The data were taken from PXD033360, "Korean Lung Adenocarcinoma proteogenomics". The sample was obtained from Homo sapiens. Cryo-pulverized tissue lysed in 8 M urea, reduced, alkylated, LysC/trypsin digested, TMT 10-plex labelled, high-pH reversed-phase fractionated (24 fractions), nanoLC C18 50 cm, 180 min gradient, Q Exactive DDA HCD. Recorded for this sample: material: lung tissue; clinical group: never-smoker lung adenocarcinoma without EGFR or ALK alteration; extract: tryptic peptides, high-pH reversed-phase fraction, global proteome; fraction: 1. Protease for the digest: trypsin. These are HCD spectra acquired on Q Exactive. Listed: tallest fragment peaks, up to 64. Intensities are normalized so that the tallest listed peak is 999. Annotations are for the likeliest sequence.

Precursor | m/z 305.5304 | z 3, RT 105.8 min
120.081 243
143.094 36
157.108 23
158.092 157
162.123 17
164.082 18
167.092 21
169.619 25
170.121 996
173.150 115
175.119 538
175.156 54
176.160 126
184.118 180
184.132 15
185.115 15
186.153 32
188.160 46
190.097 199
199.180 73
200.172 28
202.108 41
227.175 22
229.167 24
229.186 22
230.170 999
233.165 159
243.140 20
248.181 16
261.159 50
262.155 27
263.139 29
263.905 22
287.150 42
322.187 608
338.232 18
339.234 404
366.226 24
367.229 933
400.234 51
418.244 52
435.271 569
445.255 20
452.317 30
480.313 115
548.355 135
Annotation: y2 322.19 | y3 435.27 | y1 175.12 | imm. F 120.08 | LF-CO internal 233.17 | y1-NH3 158.09 | y4 548.36 | b5 480.31 | IL-CO internal 199.18 | y3-NH3 418.24 | LF internal 261.16 | y1-H2O 157.11 | IL internal 227.18
First choice: GLVPILFR, 0.90
Calculated mass: 913.5749 Da
Precursor mass error: -6.1 ppm
Explained intensity: 37%
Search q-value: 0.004
Precursor neutral mass: 913.569 Da
Order not fixed by the main ion series: G1-P4